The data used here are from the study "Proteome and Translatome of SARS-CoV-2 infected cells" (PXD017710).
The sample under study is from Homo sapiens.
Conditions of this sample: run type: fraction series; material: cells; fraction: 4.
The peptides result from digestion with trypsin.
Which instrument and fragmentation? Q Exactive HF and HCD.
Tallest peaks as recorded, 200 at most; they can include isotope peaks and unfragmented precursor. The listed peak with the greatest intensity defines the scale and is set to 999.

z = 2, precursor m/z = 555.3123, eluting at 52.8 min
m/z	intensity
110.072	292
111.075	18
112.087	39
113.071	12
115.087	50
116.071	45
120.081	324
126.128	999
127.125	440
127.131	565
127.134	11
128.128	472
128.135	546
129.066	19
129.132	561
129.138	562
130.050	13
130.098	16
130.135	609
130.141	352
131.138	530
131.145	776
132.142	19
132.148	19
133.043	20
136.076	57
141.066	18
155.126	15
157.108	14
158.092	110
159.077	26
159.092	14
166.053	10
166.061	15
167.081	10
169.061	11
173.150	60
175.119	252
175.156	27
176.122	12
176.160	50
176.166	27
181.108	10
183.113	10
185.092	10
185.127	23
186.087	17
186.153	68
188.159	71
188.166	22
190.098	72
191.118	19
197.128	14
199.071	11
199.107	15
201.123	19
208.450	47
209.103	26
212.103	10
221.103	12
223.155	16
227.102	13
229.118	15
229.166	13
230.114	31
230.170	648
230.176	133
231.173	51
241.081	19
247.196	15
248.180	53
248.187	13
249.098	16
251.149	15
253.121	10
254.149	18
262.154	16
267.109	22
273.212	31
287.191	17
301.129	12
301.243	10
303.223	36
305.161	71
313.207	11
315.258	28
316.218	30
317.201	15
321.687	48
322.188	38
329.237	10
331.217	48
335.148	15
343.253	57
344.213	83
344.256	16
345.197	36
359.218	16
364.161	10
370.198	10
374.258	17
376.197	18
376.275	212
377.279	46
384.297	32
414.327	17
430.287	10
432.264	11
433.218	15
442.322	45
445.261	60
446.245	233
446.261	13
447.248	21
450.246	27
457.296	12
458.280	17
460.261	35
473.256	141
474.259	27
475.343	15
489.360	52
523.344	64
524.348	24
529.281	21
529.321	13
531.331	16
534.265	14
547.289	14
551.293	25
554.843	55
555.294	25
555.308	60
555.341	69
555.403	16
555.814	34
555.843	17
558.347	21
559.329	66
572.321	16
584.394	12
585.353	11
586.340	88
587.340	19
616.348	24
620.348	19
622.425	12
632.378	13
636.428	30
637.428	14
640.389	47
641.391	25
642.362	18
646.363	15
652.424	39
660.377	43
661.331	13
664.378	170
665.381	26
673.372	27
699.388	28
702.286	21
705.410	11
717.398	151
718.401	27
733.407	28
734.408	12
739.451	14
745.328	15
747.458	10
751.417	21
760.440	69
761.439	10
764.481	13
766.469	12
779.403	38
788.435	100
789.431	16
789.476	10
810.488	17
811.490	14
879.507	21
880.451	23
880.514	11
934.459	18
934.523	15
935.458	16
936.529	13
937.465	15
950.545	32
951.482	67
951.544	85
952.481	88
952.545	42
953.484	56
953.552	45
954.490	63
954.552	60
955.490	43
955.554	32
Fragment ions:
  175.119 y1 +R
  450.246 y4 +GAF
  551.293 y5 +T
  664.378 y6 +L
  779.403 y7 +D
  331.217 b1 +[TMT6plex]-T
  446.245 b2 +D
  559.329 b3 +L
  660.377 b4 +T
  717.398 b5 +G
  788.435 b6 +A
  157.108 y1-H2O
  158.092 y1-NH3
  305.161 y2-NH3
  376.197 y3-NH3
  433.218 y4-NH3
  534.265 y5-NH3
  646.363 y6-H2O
  642.362 b4-H2O
  699.388 b5-H2O
  303.223 a1
  531.331 a3
  632.378 a4
  760.440 a6
  555.308 precursor²⁺
  212.103 internal-TGA-H2O
  230.114 internal-TGA
  112.087 imm R-NH3
  120.081 imm F
  230.170 intact tag
  126.128 reporter
  127.125 reporter
  127.131 reporter
  127.134 reporter
  128.128 reporter
  128.135 reporter
  129.132 reporter
  129.138 reporter
  130.135 reporter
  130.141 reporter
  131.138 reporter
  131.145 reporter
  132.142 reporter iso1
  132.148 reporter iso1
  176.122 y1 iso1
  231.173 intact tag iso1
  447.248 b2 iso1
  555.814 precursor²⁺ iso1
  665.381 y6 iso1
  718.401 b5 iso1
  761.439 a6 iso1
  789.431 b6 iso1
Top hit: [TMT6plex]-TDLTGAFR
Est. probability: 99%
Also possible: none close
Modified residues: a TMT 6/10/11-plex tag on the N-terminus
Calculated mass: 1108.6080 Da
Mass error: +1.9 ppm
Share of listed intensity explained: 67%
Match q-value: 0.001
Species: Homo sapiens
Stretches of unproven order: none